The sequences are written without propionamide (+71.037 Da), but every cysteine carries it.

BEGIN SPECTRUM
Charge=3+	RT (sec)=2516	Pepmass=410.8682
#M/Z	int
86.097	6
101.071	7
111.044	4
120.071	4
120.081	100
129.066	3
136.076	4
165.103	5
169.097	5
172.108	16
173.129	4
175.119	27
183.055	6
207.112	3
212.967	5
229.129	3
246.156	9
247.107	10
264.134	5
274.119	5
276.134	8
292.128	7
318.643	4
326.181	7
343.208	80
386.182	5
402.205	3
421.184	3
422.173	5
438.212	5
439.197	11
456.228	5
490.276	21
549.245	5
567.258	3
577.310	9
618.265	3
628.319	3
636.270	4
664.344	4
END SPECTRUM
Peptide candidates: {"QYFQSSFPAR": 0.99}
Formula: C57H79N15O16
Precursor error: -0.1 ppm
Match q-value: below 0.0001
Species: Bos taurus
Precursor neutral mass: 1229.583 Da
Marked peaks: 175.119: y1; 246.156: y2; 343.208: y3; 172.108: y3^2; 490.276: y4; 577.310: y5; 664.344: y6; 292.128: b2; 439.197: b3; 567.258: b4; 229.129: y2-NH3; 326.181: y3-NH3; 274.119: b2-H2O; 421.184: b3-H2O; 422.173: b3-NH3; 549.245: b4-H2O; 101.071: a1; 264.134: a2; 169.097: PA internal; 276.134: FQ internal; 120.081: Imm-F; 136.076: Imm-Y

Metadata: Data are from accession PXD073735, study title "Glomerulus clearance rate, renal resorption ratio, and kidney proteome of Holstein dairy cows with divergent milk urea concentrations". The biological source of the sample is Bos taurus. Protein digestion was performed with trypsin. Data acquired on Q Exactive HF.